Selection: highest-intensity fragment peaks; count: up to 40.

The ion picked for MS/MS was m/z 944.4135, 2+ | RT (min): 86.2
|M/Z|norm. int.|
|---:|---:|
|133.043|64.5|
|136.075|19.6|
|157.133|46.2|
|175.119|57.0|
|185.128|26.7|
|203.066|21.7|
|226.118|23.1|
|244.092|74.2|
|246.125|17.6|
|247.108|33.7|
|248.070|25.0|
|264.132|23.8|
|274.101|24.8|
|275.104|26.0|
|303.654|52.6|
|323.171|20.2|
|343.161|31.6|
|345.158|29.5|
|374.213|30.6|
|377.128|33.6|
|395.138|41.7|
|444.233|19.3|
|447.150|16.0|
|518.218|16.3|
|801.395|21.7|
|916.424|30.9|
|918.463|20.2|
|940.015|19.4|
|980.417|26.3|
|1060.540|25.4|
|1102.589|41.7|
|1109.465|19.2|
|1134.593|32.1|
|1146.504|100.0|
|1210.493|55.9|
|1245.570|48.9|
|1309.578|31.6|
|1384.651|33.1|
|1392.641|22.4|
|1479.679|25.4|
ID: ALC[Carbamidomethyl]SFVTEDEVEWM[Oxidation]R (firm)
Mods: carbamidomethylation on C3 and oxidation on M14 | Error: -2.9 ppm | Share of listed intensity explained: 49% | Backbone bonds with an ion: 7 of 14 | Order not fixed by the main ion series: A1-L2, S4-F5, D9-M14
Ions assigned:
- immonium C(cam), 133.043
- a2, 157.133
- y1, 175.119
- b2, 185.128
- b3, 345.158
- internal-C[Carbamidomethyl]SF-H2O, 377.128
- internal-C[Carbamidomethyl]SF, 395.138
- y3-CH4SO, 444.233
- y7, 980.417
- y8, 1109.465
- y9-CH4SO, 1146.504
- y9, 1210.493
- y10-CH4SO, 1245.570
- y10, 1309.578
- y11-CH4SO, 1392.641
- y12-CH4SO, 1479.679

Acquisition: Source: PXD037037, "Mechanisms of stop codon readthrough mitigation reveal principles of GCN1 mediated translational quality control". Organisms in this study: Caenorhabditis elegans and Homo sapiens. Cleaved with trypsin. Instrument: Q Exactive HF, HCD.